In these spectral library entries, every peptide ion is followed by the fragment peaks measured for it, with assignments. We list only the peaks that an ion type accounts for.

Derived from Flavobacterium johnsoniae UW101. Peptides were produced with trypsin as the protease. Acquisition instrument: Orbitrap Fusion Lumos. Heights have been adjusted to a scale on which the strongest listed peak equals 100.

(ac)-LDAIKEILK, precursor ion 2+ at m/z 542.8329
"128.107","80"[a1] "129.102","34"[y1-H2O] "130.086","26"[y1-NH3] "147.112","49"[y1] "243.133","15"[a2]
"253.118","38"[b2-H2O] "260.196","19"[y2] "271.128","37"[b2] "300.155","12"[DAI internal] "324.155","15"[b3-H2O]
"342.165","37"[b3] "371.228","15"[IKE internal] "373.280","13"[y3] "407.773","17"[y7^2] "442.265","9"[AIKE internal]
"465.286","10"[y8^2] "484.312","30"[y4-H2O] "502.323","26"[y4] "533.828","63"[p-H2O^2] "630.417","57"[y5]
"694.375","27"[b6-H2O] "712.386","19"[b6] "743.501","32"[y6] "807.459","19"[b7-H2O] "814.537","100"[y7]
"825.469","14"[b7] "929.563","55"[y8]
Confidence: 0.90